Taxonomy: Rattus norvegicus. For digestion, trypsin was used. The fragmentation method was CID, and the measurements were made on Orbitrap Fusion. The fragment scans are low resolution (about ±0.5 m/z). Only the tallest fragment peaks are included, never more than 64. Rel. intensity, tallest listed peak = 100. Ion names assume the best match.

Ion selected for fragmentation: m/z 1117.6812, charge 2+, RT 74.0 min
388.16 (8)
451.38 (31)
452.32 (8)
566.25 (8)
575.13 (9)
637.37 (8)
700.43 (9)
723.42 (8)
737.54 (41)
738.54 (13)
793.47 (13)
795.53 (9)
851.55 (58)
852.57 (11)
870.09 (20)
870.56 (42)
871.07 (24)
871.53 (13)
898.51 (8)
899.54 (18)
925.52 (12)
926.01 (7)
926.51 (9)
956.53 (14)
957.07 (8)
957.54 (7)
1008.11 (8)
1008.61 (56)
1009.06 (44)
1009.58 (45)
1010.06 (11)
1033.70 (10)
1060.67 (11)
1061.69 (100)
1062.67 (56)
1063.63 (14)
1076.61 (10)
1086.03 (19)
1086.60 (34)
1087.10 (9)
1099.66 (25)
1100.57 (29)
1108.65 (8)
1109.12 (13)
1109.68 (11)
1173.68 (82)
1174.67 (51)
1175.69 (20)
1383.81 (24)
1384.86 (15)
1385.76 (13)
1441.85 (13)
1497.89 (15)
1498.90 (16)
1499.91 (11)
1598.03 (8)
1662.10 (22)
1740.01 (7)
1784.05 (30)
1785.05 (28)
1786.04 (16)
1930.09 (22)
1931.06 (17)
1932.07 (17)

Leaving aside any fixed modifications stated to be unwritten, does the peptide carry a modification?
Yes, specifically an iTRAQ 8-plex tag on the N-terminus, an iTRAQ 8-plex tag on K1 and an iTRAQ 8-plex tag on K13.

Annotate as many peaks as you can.
y1+ (451.38), y2+ (566.25), y3+ (637.37), y5+ (793.47), y8+ (1076.61), y9+ (1173.68), y11+ (1383.81), y12+ (1497.89), b1+ (737.54), b2+ (851.55), b4+ (1061.69), b8+ (1441.85), b9+ (1498.90), b10+ (1598.03), b12+ (1784.05), a4+ (1033.70), precursor-H2O++ (1108.65), y1+ M+1 (452.32), b1+ M+1 (738.54), b2+ M+1 (852.57), b4+ M+1 (1062.67), y9+ M+1 (1174.67), y11+ M+1 (1384.86), b9+ M+1 (1499.91), b12+ M+1 (1785.05)

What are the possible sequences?
(itraq8)-K(itraq8)NPLPPSVGVADK(itraq8)
ID confidence: 99%

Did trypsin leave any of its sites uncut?
After K1; 1 in total.

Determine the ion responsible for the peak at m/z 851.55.
The ion b2+ gives the peak at m/z 851.55; it corresponds to the first 2 residues (KN), charge 1+.

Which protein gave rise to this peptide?
SERPINE1 mRNA-binding protein 1 (Serbp1, Q6AXS5), residues 79 to 91.

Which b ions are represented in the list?
b1, b2, b4, b8, b9, b10 and b12.